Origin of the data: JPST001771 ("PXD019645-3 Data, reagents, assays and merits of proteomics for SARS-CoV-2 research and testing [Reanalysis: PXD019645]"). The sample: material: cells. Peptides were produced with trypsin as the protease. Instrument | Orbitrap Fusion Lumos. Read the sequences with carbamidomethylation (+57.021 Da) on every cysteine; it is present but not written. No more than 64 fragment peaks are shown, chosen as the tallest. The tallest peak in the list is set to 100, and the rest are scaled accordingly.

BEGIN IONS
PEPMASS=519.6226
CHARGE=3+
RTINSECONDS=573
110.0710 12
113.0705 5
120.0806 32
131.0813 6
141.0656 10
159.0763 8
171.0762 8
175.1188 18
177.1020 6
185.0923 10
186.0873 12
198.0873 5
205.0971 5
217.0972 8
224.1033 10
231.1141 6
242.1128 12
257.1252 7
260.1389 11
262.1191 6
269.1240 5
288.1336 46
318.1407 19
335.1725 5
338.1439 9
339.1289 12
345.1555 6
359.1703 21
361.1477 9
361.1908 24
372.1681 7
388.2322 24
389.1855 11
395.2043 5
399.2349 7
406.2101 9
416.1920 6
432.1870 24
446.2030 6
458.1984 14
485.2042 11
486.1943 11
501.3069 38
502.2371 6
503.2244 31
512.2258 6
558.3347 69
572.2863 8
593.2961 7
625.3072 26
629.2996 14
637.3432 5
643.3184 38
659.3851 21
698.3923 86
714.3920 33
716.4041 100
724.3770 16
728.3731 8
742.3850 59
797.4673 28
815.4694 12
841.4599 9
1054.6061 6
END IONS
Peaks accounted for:
m/z 110.0710: imm H
m/z 120.0806: imm F
m/z 131.0813: SA-CO internal
m/z 141.0656: SA-H2O internal
m/z 159.0763: SA internal
m/z 175.1188: y1
m/z 372.1681: SFH internal
m/z 388.2322: y3
m/z 395.2043: HSAV internal
m/z 399.2349: y8-H2O++
m/z 501.3069: y4
m/z 558.3347: y5
m/z 572.2863: b5
m/z 625.3072: b6-H2O
m/z 643.3184: b6
m/z 659.3851: y6
m/z 698.3923: y7-H2O
m/z 714.3920: a7
m/z 716.4041: y7
m/z 724.3770: b7-H2O
m/z 742.3850: b7
m/z 797.4673: y8-H2O
m/z 815.4694: y8
m/z 841.4599: b8
m/z 1054.6061: y11-H2O
Best hit: LSFHSAVVGTGLNVR
Probability: 99%
Molecular formula: C69H113N21O20
Calculated monoisotopic mass: 1555.8471 Da
Explained intensity: 61%
Order not shown by the fragments: L1-S5, N13-V14